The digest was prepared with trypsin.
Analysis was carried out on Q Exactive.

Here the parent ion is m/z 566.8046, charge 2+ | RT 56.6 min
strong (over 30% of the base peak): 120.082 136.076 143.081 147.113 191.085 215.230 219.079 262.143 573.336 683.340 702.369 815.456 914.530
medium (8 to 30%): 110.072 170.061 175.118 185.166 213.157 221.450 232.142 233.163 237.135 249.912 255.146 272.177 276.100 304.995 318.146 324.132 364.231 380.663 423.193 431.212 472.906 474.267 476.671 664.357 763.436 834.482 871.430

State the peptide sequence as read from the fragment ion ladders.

The neutral mass is 1131.595 Da for the 2+ precursor at m/z 566.8046.

From a start of water plus a proton (19.018), the y ions read from the C-terminal end:
y1 175.118: +156.100 = R
y2 232.142: +57.024 = G
y4 474.267: +242.125 = tentatively E + L/I, or K + N, order unknown
y5 573.336: +99.069 = V
y6 702.369: +129.033 = E
y7 815.456: +113.087 = L/I
y8 914.530: +99.074 = V
Remainder from the last y ion to MH+: 218.07 = tentatively A + M(+15.99), or M + S, order unknown

Series: b; read from: N-terminus; start: a proton (1.007):
b2 219.079: +218.072 = tentatively A + M(+15.99), or M + S, order unknown
b3 318.146: +99.067 = V

The steps fix <218.072>VLEV<242.125>GR, where a mass stands for residues that they leave open. L is written for L/I.

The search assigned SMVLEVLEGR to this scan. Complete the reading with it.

- SM: calculated 218.073, observed 218.072
- LE: calculated 242.127, observed 242.125
Total: 1131.596 Da calculated, 1131.595 Da from the precursor.

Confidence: confident, 99%
Fragment assignments: 175.12: y1, 232.14: y2, 474.27: y4, 573.34: y5, 702.37: y6, 815.46: y7, 914.53: y8, 219.08: b2, 318.15: b3, 191.09: a2